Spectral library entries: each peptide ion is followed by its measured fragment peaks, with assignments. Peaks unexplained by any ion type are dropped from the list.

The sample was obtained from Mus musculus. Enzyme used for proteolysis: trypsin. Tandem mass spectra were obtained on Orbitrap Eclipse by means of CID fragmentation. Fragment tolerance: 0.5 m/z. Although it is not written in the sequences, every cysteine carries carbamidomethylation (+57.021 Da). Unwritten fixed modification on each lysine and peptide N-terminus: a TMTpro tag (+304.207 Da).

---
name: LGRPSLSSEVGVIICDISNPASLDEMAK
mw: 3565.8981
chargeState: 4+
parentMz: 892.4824
data:
  451.4: 386  # y1
  452.4: 54  # y1 iso1
  522.6: 309  # y2
  613.3: 39  # b3-18
  616.5: 112  # b9^2+
  633.4: 33  # y9^2+
  653.5: 162  # y3
  654.3: 44  # y3 iso1
  666.1: 164  # b10^2+
  694.5: 40  # b11^2+
  744.2: 746  # b12^2+
  782.4: 100  # y4
  800.8: 628  # b13^2+
  857.4: 436  # b14^2+
  879.5: 103  # y5-18
  880.6: 42  # y5-18 iso1
  937.2: 89  # b15^2+
  995.0: 162  # b16^2+
  1010.4: 119  # y6
  1015.7: 44  # b7
  1051.1: 251  # b17^2+
  1094.9: 303  # b18^2+
  1097.5: 29  # y7
  1142.9: 85  # b19-18^2+
  1152.1: 999  # b19^2+
  1236.0: 144  # b21^2+
  1265.5: 61  # y9
ID confidence: very high, 99%